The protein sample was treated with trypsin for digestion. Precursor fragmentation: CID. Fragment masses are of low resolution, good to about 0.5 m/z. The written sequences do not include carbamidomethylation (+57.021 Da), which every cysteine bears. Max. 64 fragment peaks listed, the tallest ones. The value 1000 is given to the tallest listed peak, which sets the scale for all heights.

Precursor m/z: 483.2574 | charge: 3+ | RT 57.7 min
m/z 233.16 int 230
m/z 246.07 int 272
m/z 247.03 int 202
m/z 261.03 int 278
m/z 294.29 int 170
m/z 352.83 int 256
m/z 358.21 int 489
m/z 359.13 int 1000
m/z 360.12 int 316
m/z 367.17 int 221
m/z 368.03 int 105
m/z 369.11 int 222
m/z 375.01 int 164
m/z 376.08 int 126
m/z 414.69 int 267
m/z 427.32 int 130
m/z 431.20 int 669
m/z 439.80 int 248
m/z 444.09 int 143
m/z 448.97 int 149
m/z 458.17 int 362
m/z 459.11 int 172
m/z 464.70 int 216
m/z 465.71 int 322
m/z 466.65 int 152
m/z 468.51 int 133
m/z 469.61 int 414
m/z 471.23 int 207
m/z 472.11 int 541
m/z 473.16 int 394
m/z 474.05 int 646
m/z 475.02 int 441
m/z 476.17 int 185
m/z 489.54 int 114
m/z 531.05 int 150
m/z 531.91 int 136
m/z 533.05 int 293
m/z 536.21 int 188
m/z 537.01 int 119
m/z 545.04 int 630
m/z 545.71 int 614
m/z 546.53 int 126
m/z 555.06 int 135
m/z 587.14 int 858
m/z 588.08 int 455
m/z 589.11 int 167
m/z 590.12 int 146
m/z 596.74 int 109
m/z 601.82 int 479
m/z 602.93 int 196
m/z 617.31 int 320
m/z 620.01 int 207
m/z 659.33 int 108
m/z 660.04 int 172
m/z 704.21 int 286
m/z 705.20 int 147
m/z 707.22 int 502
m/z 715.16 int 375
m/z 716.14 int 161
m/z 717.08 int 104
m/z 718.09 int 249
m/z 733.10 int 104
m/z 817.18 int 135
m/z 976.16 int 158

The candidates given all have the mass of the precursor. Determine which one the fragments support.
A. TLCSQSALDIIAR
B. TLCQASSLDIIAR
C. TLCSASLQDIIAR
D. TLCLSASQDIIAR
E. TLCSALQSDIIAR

TLCSASLQDIIAR, labeled C. Ion matches (b and y): 10 for A, 10 for B, 16 for C, 12 for D and 11 for E.

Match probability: 0.99
Annotation: 246.07 is y2 | 358.21 is y6++ | 359.13 is y3 | 360.12 is y3 13C | 367.17 is b7++ | 375.01 is b3 | 414.69 is y7++ | 431.20 is b8++ | 444.09 is b4-H2O | 458.17 is y8++ | 472.11 is y4 | 533.05 is b5 | 536.21 is b10-H2O++ | 545.04 is b10++ | 587.14 is y5 | 601.82 is b11++ | 617.31 is y11++ | 620.01 is b6 | 715.16 is y6 | 716.14 is y6 13C | 733.10 is b7 | 976.16 is b9